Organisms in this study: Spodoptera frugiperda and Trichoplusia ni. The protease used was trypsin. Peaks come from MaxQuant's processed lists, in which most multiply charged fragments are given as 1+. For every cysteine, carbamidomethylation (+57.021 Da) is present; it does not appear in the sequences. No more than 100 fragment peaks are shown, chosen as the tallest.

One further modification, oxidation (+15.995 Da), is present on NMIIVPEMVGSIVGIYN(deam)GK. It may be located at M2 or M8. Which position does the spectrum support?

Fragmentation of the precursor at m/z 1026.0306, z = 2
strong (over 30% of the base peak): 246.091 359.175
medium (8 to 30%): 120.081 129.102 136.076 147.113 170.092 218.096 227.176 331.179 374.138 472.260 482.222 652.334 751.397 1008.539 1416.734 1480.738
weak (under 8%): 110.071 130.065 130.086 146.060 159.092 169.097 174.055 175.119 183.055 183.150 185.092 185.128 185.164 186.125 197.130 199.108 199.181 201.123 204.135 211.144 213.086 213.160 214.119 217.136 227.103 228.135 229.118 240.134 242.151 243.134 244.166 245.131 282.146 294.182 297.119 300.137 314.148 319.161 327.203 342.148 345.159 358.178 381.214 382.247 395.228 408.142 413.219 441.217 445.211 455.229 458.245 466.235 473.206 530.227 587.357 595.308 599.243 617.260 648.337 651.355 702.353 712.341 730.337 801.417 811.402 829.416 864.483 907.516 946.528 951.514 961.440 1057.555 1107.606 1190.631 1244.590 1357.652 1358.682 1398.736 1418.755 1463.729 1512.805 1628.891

Fits M8, not M2: b_2 at 246.091, b_3 at 359.175 and b_4 at 472.260. The site is M8, and the peptide is written NMIIVPEM(ox)VGSIVGIYN(deam)GK.

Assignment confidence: almost certain, 99%
Peak annotations: 129.10 is y_1-H2O; 130.09 is y_1-NH3; 136.08 is imm. Y; 147.11 is y_1; 185.16 is int. IV-CO; 186.13 is y_2-H2O; 197.13 is int. VP; 199.11 is int. PE-CO; 199.18 is int. II-CO; 201.12 is int. SI; 204.14 is y_2; 213.16 is int. IV; 217.14 is int. MI-CO; 218.10 is a_2; 227.10 is int. PE; 227.18 is int. II; 245.13 is int. MI; 246.09 is b_2; 319.16 is y_3; 331.18 is a_3; 342.15 is b_3-NH3; 359.18 is b_3; 374.14 is int. PEM(ox); 455.23 is b_4-NH3; 472.26 is b_4; 473.21 is int. VPEM(ox); 482.22 is y_4; 530.23 is int. PEM(ox)VG; 595.31 is y_5; 617.26 is int. PEM(ox)VGS; 651.36 is b_6-NH3; 652.33 is y_6; 751.40 is y_7; 864.48 is y_8; 951.51 is y_9; 1008.54 is y_10; 1107.61 is y_11; 1416.73 is y_14-CH4SO; 1480.74 is y_14; 1628.89 is y_16-CH4SO